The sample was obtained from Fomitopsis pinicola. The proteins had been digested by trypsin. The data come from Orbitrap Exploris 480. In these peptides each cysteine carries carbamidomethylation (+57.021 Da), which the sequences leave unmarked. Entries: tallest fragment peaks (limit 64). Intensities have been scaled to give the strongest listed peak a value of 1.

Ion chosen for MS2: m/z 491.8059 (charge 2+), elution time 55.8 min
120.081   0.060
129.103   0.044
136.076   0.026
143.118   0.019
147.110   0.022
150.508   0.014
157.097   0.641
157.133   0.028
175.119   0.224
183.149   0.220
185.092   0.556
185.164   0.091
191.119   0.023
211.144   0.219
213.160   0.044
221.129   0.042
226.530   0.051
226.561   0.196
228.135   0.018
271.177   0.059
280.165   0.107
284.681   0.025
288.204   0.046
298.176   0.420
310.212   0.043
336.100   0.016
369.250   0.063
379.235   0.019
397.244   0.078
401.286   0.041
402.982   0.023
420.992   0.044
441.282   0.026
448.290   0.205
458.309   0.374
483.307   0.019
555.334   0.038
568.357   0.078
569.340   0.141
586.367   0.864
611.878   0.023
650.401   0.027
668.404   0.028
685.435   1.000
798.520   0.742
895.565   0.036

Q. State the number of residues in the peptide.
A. 9 amino acid residues.

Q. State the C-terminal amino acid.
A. Residue: arginine (R).

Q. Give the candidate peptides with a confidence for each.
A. SPLVQGLLR, probability 99%

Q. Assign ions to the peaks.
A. 175.119 -> y1 +R, 288.204 -> y2 +L, 401.286 -> y3 +L, 458.309 -> y4 +G, 586.367 -> y5 +Q, 685.435 -> y6 +V, 798.520 -> y7 +L, 895.565 -> y8 +P, 448.290 -> y8^2, 185.092 -> b2 +SP, 298.176 -> b3 +L, 397.244 -> b4 +V, 271.177 -> y2-NH3, 441.282 -> y4-NH3, 569.340 -> y5-NH3, 668.404 -> y6-NH3, 280.165 -> b3-H2O, 379.235 -> b4-H2O, 157.097 -> a2, 369.250 -> a4, 183.149 -> internal-PL-CO, 185.164 -> internal-LV-CO, 211.144 -> internal-PL, 213.160 -> internal-LV, 228.135 -> internal-VQ, 310.212 -> internal-PLV

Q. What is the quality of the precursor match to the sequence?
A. m/z calculated: 491.8058. Resulting error: +0.1 ppm.